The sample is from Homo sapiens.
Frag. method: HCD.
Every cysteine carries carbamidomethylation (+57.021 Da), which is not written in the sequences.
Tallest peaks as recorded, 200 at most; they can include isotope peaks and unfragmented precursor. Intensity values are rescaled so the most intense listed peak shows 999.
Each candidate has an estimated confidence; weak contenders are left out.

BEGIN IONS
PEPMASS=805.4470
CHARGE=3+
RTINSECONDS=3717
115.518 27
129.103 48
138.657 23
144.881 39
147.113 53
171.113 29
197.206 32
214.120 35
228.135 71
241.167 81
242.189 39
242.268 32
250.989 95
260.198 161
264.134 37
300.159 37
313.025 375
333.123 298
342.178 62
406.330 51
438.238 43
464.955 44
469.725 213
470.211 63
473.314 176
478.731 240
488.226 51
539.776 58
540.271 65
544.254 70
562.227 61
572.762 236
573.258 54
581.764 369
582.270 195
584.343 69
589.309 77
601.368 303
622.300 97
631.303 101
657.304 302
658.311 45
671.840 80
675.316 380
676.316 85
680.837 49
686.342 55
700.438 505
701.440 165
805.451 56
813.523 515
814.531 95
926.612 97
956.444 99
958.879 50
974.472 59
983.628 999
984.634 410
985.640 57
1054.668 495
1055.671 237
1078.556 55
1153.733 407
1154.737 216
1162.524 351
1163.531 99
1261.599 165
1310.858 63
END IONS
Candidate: GVCAASLPTTM(ox)GVVAGILVQNVLK - 0.90
Calculated mass: 2413.3073 Da; Mass error: +4.9 ppm; Backbone bonds with an ion: 11 of 23; Protein match: Ubiquitin-like modifier-activating enzyme 5 (UBA5, Q9GZZ9); Location: 248-271; Order taken from the database: G1-G12, N21-V22
Ions assigned:
983.628	y9
813.523	y7
700.438	y6
1054.668	y10
984.634	y9 isotope
1153.733	y11
1162.524	b12
601.368	y5
1055.671	y10 isotope
1154.737	y11 isotope
473.314	y4
701.440	y6 isotope
1261.599	b13
260.198	y2
1163.531	b12 isotope
926.612	y8
814.531	y7 isotope
228.135	int VQ
584.343	y5-NH3
342.178	int VQN
985.640	y9 2nd isotope
805.451	prec³⁺
147.113	y1
129.103	a2
242.189	y2-H2O
214.120	int NV
171.113	int VA